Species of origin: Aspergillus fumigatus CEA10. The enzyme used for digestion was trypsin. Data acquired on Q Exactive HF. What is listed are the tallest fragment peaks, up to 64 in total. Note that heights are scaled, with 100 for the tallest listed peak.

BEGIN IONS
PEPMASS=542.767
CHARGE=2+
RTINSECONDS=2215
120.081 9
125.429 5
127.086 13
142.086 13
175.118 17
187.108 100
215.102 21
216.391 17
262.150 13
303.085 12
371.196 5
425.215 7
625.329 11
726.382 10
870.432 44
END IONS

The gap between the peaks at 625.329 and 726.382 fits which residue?
For a gap of 101.053, the match is threonine (T), with residue mass 101.048.

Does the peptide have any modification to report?
No, nothing to report.

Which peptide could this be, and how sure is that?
{"DVGSTSIYSR": "99%"}

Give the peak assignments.
y1 = 175.118; a2 = 187.108; b2 = 215.102; y2 = 262.150; y3 = 425.215; y5 = 625.329; y6 = 726.382; y8 = 870.432

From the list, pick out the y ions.
y1, y2, y3, y5, y6 and y8.

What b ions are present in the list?
b2.

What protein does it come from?
Extensin (KXV57_005728, A0A8H4IBQ7), residues 204 to 213.

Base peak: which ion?
The peak at m/z 187.108 comes from a2, that is, the first 2 residues (DV), charge 1+, minus CO.